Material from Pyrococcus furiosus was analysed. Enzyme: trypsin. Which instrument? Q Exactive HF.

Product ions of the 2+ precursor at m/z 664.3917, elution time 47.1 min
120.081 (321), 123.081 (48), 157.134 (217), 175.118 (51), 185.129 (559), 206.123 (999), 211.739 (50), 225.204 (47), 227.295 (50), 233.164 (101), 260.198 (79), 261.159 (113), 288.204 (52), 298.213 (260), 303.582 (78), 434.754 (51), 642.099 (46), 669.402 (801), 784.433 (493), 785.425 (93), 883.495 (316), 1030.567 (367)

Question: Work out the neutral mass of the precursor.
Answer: Result 1326.769 Da; calc: (m/z − 1.00728) × 2.

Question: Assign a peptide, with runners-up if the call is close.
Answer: IALFVDGPNILR
Posterior probability: 99%

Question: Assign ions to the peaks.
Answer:
y1	175.118
y2	288.204
y6	669.402
y7	784.433
y8	883.495
y9	1030.567
b2	185.129
b3	298.213
a2	157.134
int(LF-CO)	233.164
int(LF)	261.159
imm F	120.081

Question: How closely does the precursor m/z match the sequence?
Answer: With a calculated m/z of 664.3903, the error comes to +2.2 ppm.

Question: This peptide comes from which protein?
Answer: NYN domain-containing protein (PFDSM3638_10285, A0A5C0XS87), residues 28 to 39.